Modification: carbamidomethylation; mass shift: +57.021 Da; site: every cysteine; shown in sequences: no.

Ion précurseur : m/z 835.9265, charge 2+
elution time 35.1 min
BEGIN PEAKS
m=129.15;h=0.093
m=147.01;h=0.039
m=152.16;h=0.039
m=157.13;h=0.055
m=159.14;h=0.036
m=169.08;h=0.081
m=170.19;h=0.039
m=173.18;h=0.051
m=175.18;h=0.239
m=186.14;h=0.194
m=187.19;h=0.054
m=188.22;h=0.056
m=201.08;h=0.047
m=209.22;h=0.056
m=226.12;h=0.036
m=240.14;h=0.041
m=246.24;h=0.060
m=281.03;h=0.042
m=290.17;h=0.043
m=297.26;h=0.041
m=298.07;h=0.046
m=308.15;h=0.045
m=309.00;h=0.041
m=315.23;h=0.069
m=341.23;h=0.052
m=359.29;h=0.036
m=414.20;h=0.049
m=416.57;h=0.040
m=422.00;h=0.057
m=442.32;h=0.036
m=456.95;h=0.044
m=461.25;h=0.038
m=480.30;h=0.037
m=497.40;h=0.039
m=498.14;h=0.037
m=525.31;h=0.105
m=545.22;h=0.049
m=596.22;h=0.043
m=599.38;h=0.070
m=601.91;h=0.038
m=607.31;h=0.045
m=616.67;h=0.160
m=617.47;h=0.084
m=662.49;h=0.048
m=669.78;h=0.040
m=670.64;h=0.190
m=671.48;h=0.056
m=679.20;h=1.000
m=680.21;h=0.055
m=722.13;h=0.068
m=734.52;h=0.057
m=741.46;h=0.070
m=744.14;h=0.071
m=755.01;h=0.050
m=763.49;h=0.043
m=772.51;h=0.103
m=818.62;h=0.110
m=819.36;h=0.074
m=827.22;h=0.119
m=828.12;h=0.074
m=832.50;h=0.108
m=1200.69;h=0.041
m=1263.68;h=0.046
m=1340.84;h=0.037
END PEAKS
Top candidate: GQEPGAALDTDTALRR 0.90; DAGARAGAAELVADLDR 0.05
Different peptides fit this precursor.
Mods: none; Elemental formula: C68H115N23O26; Matched intensity: 41%; Bond coverage: 5 of 15; Residues whose order the peaks leave open: G1-Q2, P4-G5, A6-D9, T10-R15
What each peak is for the leading candidate: [(157.13, "y1-H2O+"), (169.08, "b2-NH3+"), (175.18, "y1+"), (186.14, "b2+"), (297.26, "b3-H2O+"), (298.07, "b3-NH3+"), (315.23, "b3+"), (497.40, "y4-H2O+"), (599.38, "y5-NH3+"), (601.91, "y11++"), (679.20, "y13++"), (827.22, "precursor-H2O++"), (832.50, "y7+")]

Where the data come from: The sample analysed here came from Mycolicibacterium smegmatis. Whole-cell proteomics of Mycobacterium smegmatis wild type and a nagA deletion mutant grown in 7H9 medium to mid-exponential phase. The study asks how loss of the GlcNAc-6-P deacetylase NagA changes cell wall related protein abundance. Sample details: material: whole cells; medium: Middlebrook 7H9; time: mid-exponential phase (OD600 0.8); genotype: wild type. Proteins were subjected to digestion with trypsin. Spectra from Orbitrap Fusion. MS2 resolution: low (0.5 m/z tolerance).